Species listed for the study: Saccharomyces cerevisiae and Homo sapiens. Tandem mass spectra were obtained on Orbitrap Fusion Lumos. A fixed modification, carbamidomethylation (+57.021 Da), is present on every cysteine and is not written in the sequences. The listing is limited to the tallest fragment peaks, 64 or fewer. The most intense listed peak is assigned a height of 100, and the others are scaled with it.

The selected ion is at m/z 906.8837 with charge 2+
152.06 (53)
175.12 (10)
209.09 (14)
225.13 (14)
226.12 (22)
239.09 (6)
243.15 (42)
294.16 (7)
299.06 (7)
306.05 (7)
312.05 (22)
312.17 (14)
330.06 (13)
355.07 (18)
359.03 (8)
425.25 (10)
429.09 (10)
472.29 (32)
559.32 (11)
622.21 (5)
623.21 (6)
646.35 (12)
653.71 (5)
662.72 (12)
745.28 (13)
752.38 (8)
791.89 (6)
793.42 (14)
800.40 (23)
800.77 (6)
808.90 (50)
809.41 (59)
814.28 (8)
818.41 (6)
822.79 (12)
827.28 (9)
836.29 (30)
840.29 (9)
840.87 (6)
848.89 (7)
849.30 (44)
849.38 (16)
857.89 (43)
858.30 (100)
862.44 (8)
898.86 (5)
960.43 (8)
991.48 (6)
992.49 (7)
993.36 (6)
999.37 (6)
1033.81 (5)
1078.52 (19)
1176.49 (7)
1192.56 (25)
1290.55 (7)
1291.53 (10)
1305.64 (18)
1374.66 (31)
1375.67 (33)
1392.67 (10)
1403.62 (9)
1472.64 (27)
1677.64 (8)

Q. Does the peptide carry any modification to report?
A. Yes (phosphorylation on S3 and phosphorylation on S8).

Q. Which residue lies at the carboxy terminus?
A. Arginine, R.

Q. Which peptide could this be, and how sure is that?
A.
1. NKS(+79.97)INSES(+79.97)FSSPSLR (0.98)

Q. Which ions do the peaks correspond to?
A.
y1	175.12
b2-H2O	225.13
b2-NH3	226.12
b2	243.15
b3-H3PO4	312.17
b4-H3PO4	425.25
y4	472.29
y5	559.32
y6	646.35
y7	793.42
precursor-H3PO4 2+	857.89
y8-H3PO4	862.44
y8	960.43
y9-H3PO4	991.48
y9-H3PO4 13C	992.49
y10-H3PO4	1078.52
y10	1176.49
y11-H3PO4	1192.56
y11	1290.55
y11 13C	1291.53
y12-H3PO4	1305.64
y12	1403.62
y13-H3PO4	1472.64

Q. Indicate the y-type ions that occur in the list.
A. y1, y4, y5, y6, y7, y8, y10, y11 and y12.

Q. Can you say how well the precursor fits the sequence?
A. Theory gives m/z 906.8819; the error is then +2.0 ppm.

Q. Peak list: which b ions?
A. b2.